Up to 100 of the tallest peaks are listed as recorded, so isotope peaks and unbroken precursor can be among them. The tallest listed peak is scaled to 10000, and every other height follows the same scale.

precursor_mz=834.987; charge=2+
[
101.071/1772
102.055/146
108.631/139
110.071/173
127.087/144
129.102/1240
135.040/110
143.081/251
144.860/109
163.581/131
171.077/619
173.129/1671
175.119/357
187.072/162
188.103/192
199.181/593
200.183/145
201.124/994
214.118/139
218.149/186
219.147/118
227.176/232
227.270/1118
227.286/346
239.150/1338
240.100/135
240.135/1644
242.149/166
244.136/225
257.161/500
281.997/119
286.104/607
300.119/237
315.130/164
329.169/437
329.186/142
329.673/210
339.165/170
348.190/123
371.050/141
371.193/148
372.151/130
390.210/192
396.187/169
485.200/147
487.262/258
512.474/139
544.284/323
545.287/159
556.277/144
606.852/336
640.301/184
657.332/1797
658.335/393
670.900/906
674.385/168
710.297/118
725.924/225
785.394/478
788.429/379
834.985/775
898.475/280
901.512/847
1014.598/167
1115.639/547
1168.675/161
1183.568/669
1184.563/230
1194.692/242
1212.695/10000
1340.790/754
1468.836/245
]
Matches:
1. SLQKPTILNVETVAR, probability 99%
Modified residues: none
Calculated mass: 1667.9570 Da
Cleavages seen: 9 of 14
Order taken from the database: S1-L2, V10-A14
Assignments:
immonium Q: 101.071
immonium E: 102.055
a2: 173.129
y1: 175.119
IL-CO internal: 199.181
IL-CO internal 13C: 200.183
b2: 201.124
NV internal: 214.118
IL internal: 227.176
LQ internal: 242.149
QK internal: 257.161
b3: 329.186
y11^2+: 606.852
y12^2+: 670.900
y6: 674.385
y13-H2O^2+: 725.924
y7: 788.429
prec^2+: 834.985
y8: 901.512
y9: 1014.598
y10: 1115.639
y11-H2O: 1194.692
y11: 1212.695
y12: 1340.790

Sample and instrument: Digestion: trypsin. Fragmentation was done with HCD.